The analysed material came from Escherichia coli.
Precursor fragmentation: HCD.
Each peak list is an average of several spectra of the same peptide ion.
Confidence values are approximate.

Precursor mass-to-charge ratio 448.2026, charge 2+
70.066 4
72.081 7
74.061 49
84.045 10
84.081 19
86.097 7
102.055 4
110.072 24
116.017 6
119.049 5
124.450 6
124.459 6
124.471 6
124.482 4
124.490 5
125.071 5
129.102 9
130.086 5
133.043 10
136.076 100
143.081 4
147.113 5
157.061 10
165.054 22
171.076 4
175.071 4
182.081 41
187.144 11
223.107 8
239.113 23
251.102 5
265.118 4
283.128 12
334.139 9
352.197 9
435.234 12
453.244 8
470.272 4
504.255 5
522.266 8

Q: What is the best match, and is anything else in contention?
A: HTLTC[Carbamidomethyl]TY
Confidence in the match: confident

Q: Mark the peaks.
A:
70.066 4 n/a
72.081 7 n/a
74.061 49 imm. T
84.045 10 n/a
84.081 19 n/a
86.097 7 imm. L/I
102.055 4 n/a
110.072 24 imm. H
116.017 6 n/a
119.049 5 n/a
124.450 6 n/a
124.459 6 n/a
124.471 6 n/a
124.482 4 n/a
124.490 5 n/a
125.071 5 n/a
129.102 9 n/a
130.086 5 n/a
133.043 10 imm. C(cam)
136.076 100 imm. Y
143.081 4 n/a
147.113 5 n/a
157.061 10 n/a
165.054 22 n/a
171.076 4 n/a
175.071 4 n/a
182.081 41 y1
187.144 11 n/a
223.107 8 n/a
239.113 23 b2
251.102 5 n/a
265.118 4 y2-H2O
283.128 12 y2
334.139 9 n/a
352.197 9 b3
435.234 12 b4-H2O
453.244 8 b4
470.272 4 n/a
504.255 5 n/a
522.266 8 n/a